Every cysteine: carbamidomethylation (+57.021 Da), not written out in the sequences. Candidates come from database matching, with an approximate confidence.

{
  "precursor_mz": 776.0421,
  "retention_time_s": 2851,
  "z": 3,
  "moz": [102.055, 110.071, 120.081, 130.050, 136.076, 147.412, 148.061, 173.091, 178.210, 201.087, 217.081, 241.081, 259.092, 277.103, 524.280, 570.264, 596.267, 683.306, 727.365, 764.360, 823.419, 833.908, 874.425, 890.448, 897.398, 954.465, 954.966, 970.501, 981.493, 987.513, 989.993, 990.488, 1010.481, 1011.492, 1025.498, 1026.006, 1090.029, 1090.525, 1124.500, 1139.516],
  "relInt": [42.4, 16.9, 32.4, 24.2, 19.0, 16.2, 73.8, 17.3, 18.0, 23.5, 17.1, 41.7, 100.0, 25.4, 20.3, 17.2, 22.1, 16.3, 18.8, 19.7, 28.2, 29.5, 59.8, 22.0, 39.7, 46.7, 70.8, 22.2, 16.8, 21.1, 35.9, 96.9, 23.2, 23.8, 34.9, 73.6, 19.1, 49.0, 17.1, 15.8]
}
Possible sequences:
1. SELEHSVDLEEALGRLEAAEE | very strong
Mods: none
Molecular formula: C97H156N26O40
Monoisotopic mass: 2325.0972 Da
Error: +3.1 ppm
Matched intensity: 73%
Cleavages seen: 12 of 20
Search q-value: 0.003
Neutral mass: 2325.104 Da
Termini: one end was not made by the enzyme
Residues the ladder does not order: S1-E2, L3-H5, V7-D8, E11-A12, G14-E17
Fragment matches: y1 at 148.061; y2 at 277.103; y8 at 874.425; y9 at 987.513; b2 at 217.081; b5 at 596.267; b6 at 683.306; b8 at 897.398; b9 at 1010.481; b10 at 1139.516; b10++ at 570.264; b17++ at 954.465; b18++ at 989.993; b19++ at 1025.498; b20++ at 1090.029; y1-H2O at 130.050; y2-H2O at 259.092; y9-NH3 at 970.501; b7-H2O at 764.360; b18-NH3++ at 981.493; int. EA-CO at 173.091; int. EA at 201.087; immonium E at 102.055; immonium H at 110.071; b17++ isotope at 954.966; b9 isotope at 1011.492; b19++ isotope at 1026.006; b20++ isotope at 1090.525

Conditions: Sample conditions: run type: standard; material: synthetic tryptic peptide pool. Mass spectrometer: Orbitrap Fusion ETD. Fragmentation method: HCD. These are synthetic peptides, not a digest.